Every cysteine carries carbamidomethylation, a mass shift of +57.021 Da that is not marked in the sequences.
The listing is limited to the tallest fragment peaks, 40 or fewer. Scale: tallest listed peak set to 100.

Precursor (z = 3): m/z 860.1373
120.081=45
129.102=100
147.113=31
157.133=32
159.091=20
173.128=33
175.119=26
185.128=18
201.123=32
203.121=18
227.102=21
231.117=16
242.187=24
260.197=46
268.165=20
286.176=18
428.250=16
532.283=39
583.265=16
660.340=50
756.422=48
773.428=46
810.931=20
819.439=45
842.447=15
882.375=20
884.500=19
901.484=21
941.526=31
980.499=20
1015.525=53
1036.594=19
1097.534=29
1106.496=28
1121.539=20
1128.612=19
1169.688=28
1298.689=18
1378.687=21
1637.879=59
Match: LKGEIDVSVPELEGDLKGPQVDIK
Confidence: probable, 90%
Modifications: none | Monoisotopic mass: 2577.3901 Da | Mass error: -0.0 ppm | Backbone bonds with an ion: 8 of 23 | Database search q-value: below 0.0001 | From protein: AHNAK nucleoprotein (AHNAK, A0A3Q1NE82) | Residues: 2053-2076 | Taxon: Bos taurus | Measured neutral mass: 2577.390 Da
Fragment ions:
* 129.10 = y1-H2O
* 1637.88 = y15
* 756.42 = y7
* 260.20 = y2
* 819.44 = y15^2
* 941.53 = b9
* 147.11 = y1
* 242.19 = b2
* 980.50 = b19-NH3^2
* 810.93 = y15-NH3^2
* 268.17 = int VSV-H2O
* 286.18 = int VSV
* 1298.69 = y12
* 428.25 = b4
* 842.45 = b8

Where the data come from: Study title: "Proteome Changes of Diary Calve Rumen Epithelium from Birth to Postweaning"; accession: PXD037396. Organism(s): Bos taurus. Sample conditions: strain: Holstein; material: rumen epithelium. The enzyme used for digestion was trypsin. Data were collected with HCD fragmentation on Q Exactive HF.